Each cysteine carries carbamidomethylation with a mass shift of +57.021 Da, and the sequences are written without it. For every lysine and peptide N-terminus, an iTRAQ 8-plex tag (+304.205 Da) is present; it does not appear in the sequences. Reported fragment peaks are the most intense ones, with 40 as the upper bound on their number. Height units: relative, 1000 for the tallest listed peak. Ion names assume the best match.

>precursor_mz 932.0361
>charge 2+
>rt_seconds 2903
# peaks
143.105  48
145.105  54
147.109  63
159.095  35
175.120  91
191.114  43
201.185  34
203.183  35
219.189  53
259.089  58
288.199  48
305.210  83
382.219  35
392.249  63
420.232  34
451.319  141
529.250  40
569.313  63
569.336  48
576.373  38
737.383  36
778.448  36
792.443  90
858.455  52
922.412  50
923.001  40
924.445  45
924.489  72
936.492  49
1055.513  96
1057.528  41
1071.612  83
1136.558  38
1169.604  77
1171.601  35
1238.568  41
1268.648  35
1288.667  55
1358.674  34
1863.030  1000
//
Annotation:
175.120: y1
792.443: b5
1071.612: y9
1169.604: y10-NH3
392.249: b1
288.199: y2
576.373: b3
Potential peptides: {"SLATDLQNLSVELR": "90%"}
PTMs: only the fixed ones
Elemental formula: C73[13C]7H139N22[15N]O27
Theoretical neutral mass: 1862.0416 Da
Explained intensity: 16%
Cleavages seen: 5 of 13
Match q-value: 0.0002
Stretches of unproven order: L2-A3, T4-D5, L6-E12

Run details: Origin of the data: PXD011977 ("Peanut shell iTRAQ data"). The material is from Arachis hypogaea. Experimental condition: run type: fraction series; material: shell; extract: high-pH reversed-phase peptide fraction; itraq channels: mixed treatment conditions. Peptides were generated by digestion with trypsin. The measurements were made on TripleTOF 5600.